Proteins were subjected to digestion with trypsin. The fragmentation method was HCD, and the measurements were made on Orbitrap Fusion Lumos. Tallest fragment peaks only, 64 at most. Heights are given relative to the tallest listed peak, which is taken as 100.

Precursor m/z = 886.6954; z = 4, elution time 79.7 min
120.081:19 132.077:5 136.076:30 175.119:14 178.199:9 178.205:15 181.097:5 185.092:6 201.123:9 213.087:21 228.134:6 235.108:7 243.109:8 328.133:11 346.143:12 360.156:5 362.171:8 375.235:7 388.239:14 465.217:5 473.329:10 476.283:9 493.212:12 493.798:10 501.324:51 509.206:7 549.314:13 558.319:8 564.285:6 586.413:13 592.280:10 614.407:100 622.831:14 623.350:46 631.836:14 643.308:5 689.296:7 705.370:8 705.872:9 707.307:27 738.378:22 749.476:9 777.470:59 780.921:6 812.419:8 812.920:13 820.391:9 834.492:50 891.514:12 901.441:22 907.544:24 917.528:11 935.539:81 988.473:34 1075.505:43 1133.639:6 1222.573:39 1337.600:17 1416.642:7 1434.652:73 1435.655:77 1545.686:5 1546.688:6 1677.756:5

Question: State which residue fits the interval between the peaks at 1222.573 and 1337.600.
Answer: The step is 115.027; aspartate (D) has residue mass 115.027 and matches it.

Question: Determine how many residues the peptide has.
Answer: Length: 29 residues.

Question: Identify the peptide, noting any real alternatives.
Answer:
  (+229.16)-GTLLYGTPTM(+15.99)FVDILNQPDFSSYDFTSIR	0.99

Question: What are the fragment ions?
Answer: Imm-F 120.081, Imm-Y 136.076, y1 175.119, internal PD-28 185.092, internal SI 201.123, internal PD 213.087, internal LN 228.134, internal FS 235.108, internal NQ 243.109, internal PTM(+15.99)-18 328.133, internal PTM(+15.99) 346.143, internal PDF 360.156, internal FVD 362.171, y3 375.235, b2 388.239, a3 473.329, y4 476.283, internal PTM(+15.99)F 493.212, b3 501.324, internal M(+15.99)FVD 509.206, a4 586.413, internal PTM(+15.99)FV 592.280, b4 614.407, y5 623.350, internal PTM(+15.99)FVD 707.307, y6 738.378, a5 749.476, b5 777.470, b6 834.492, y7 901.441, a7 907.544, b7-18 917.528, b7 935.539, y8 988.473, y9 1075.505, b9 1133.639, y10 1222.573, y11 1337.600, y12-18 1416.642, y12 1434.652, y12 13C 1435.655, y13-17 1545.686, y13-17 13C 1546.688

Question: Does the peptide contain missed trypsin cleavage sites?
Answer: None.

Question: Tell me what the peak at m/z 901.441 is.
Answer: Peak at m/z 901.441, assigned y7: the last 7 residues (YDFTSIR), charge 1+.